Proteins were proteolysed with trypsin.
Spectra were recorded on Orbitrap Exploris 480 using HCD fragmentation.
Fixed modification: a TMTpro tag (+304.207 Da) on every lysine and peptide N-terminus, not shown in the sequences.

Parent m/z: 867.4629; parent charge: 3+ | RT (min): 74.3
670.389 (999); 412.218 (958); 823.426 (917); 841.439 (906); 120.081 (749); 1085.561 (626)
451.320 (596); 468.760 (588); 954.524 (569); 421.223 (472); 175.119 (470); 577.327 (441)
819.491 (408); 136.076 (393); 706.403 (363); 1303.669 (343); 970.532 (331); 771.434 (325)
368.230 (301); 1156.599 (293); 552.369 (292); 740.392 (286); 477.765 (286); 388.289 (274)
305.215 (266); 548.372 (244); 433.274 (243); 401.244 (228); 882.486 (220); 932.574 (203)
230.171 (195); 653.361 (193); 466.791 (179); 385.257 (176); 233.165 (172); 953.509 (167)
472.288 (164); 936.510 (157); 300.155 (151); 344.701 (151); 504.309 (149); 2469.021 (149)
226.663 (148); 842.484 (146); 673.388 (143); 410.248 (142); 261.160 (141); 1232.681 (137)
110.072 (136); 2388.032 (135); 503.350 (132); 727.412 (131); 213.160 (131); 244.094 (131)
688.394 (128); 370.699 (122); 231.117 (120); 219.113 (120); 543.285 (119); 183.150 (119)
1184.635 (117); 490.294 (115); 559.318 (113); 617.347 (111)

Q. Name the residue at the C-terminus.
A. It is arginine (R).

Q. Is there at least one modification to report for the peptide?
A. Nope.

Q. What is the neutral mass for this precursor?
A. The expression (m/z − 1.00728) × 3 evaluates to 2599.367 Da.

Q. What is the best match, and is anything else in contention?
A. GAGSYTIMVLFADQATPTSPIR
Confidence in the match: near certain

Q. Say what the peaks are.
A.
  120.081 immonium F
  136.076 immonium Y
  175.119 y1
  213.160 int VL
  219.113 int FA
  231.117 int MV
  233.165 int LF-CO
  244.094 int DQ
  261.160 int LF
  300.155 int TPT
  305.215 cleaved tag
  368.230 y3-NH3
  385.257 y3
  433.274 b2
  472.288 y4
  490.294 b3
  543.285 y10++
  559.318 b4-H2O
  577.327 b4
  653.361 y6-NH3
  670.389 y6
  740.392 b5
  771.434 y7
  823.426 b6-H2O
  841.439 b6
  936.510 b7-H2O
  953.509 y9-NH3
  954.524 b7
  970.532 y9
  1085.561 b8
  1156.599 y11
  1184.635 b9
  1303.669 y12

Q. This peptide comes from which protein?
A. Filamin-A (FLNA, P21333), residues 842 to 863.